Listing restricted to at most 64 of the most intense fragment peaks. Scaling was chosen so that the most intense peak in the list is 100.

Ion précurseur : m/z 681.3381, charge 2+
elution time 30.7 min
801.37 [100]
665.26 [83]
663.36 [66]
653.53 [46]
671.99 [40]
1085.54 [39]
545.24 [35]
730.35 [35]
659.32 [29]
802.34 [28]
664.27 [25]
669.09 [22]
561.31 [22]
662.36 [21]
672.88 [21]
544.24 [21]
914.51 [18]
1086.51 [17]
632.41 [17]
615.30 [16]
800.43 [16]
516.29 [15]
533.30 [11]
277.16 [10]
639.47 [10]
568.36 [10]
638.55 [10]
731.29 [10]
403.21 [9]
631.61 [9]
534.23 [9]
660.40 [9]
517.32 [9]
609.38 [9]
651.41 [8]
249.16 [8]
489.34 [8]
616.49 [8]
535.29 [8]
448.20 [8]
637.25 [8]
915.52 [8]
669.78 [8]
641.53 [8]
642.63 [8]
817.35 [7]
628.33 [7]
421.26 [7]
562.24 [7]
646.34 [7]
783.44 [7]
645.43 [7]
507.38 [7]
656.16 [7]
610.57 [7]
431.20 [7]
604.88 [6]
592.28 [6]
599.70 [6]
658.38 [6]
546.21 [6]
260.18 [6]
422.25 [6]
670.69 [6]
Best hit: YLGNIAANPGEDK
Assignment confidence: 99%
Alternative assignments: none
Elemental formula: C59H92N16O21 | Monoisotopic mass: 1360.6623 Da | Share of listed intensity explained: 50% | Bond coverage: 5 of 12 | Organism: Chlamydomonas reinhardtii | Measured neutral mass: 1360.662 Da | Residues the ladder does not order: Y1-L2, G3-I5, P9-K13
Peaks accounted for:
801.37 [100] y8
665.26 [83] ?
663.36 [66] ?
653.53 [46] ?
671.99 [40] precursor-H2O++
1085.54 [39] y11
545.24 [35] y5
730.35 [35] y7
659.32 [29] y6
802.34 [28] y8 isotope
664.27 [25] ?
669.09 [22] ?
561.31 [22] b5
662.36 [21] ?
672.88 [21] ?
544.24 [21] b5-NH3
914.51 [18] y9 or b9
1086.51 [17] y11 isotope
632.41 [17] b6
615.30 [16] b6-NH3
800.43 [16] b8-NH3
516.29 [15] ?
533.30 [11] a5
277.16 [10] b2
639.47 [10] ?
568.36 [10] ?
638.55 [10] ?
731.29 [10] y7 isotope
403.21 [9] ?
631.61 [9] ?
534.23 [9] ?
660.40 [9] y6 isotope
517.32 [9] ?
609.38 [9] ?
651.41 [8] ?
249.16 [8] a2
489.34 [8] ?
616.49 [8] b6-NH3 isotope
535.29 [8] ?
448.20 [8] y4 or b4
637.25 [8] ?
915.52 [8] ?
669.78 [8] ?
641.53 [8] ?
642.63 [8] ?
817.35 [7] b8
628.33 [7] ?
421.26 [7] ?
562.24 [7] b5 isotope
646.34 [7] ?
783.44 [7] y8-H2O
645.43 [7] ?
507.38 [7] ?
656.16 [7] ?
610.57 [7] ?
431.20 [7] ?
604.88 [6] ?
592.28 [6] ?
599.70 [6] ?
658.38 [6] ?
546.21 [6] y5 isotope
260.18 [6] b2-NH3
422.25 [6] ?
670.69 [6] ?

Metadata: The sample was prepared from Chlamydomonas reinhardtii. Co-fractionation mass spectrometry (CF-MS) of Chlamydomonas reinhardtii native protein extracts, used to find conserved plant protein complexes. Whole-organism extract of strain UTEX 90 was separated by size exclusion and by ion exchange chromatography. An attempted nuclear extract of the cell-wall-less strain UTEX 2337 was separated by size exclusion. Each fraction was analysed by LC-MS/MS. Experimental condition: run type: fraction series; material: whole cells; fraction: 50. For digestion, trypsin was used. The spectra were recorded with CID fragmentation. Fragment m/z values are accurate only to about 0.5.